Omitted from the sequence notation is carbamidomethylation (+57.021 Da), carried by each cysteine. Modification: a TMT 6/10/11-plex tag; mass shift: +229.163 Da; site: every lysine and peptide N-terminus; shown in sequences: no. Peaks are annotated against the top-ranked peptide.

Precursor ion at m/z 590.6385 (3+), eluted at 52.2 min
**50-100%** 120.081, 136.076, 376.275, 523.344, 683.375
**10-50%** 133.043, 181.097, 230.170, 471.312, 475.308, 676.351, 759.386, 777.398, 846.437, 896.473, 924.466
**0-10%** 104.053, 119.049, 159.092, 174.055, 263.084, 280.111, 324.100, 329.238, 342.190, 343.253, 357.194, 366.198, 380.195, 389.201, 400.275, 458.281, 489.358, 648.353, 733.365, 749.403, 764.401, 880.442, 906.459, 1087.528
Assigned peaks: y1 +K = 376.275, y2 +F = 523.344, y3 +C = 683.375, y3^2 = 342.190, y4 +Y = 846.437, b1 +I = 343.253, b2 +D = 458.281, b3 +W[Dioxidation] = 676.351, b4 +T = 777.398, b5 +F = 924.466, b6 +Y = 1087.528, b4-H2O = 759.386, b5-H2O = 906.459, a3 = 648.353, a4 = 749.403, a5 = 896.473, internal YC = 324.100, imm F = 120.081, imm C(cam) = 133.043, imm Y = 136.076, imm W = 159.092, cleaved tag = 230.170
Leading candidate: IDW[Dioxidation]TFYCFK
How sure: 0.90
Chemical formula: C79[13C]8H122N14[15N]2O21S
Theoretical neutral mass: 1768.8900 Da
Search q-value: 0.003
Order not fixed by the main ion series: none

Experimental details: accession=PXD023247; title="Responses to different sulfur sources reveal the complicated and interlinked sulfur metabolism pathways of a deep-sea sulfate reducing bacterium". The biological material was derived from Oceanidesulfovibrio marinus. Experimental condition: run type: fraction series; strain: CS1; material: cells. Proteins were proteolysed with trypsin. Spectra from Q Exactive Plus, fragmentation method HCD.